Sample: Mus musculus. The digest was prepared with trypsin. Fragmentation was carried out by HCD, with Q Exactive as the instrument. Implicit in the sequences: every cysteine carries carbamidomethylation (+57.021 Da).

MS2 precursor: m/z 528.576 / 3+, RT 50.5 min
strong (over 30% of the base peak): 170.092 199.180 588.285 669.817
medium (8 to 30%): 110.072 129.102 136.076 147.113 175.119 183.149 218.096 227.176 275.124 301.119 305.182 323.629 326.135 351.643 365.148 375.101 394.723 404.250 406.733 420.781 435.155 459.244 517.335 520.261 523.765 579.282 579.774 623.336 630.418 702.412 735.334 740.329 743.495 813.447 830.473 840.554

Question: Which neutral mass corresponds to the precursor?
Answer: Take the m/z, subtract 1.00728, multiply what remains by 3, and you get 1582.706 Da.

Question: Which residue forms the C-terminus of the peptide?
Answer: Residue: arginine (R).

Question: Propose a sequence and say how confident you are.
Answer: NMYEEEINETRR (high)

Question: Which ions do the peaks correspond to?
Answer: imm. Y = 136.076, y1 = 175.119, a2 = 218.096, y6 2+ = 394.723, y7 2+ = 459.244, y8 2+ = 523.765, y9-H2O 2+ = 579.282, y9-NH3 2+ = 579.774, y9 2+ = 588.285, y10 2+ = 669.817, y11 2+ = 735.334

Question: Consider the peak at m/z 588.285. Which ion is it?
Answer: m/z 588.285 represents y9 2+, namely the last 9 residues (EEEINETRR), charge 2+.

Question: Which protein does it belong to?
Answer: Lamin-B1 (Lmnb1, P14733), residues 211 to 222.

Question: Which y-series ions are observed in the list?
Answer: y1, y6, y7, y8, y9, y10 and y11.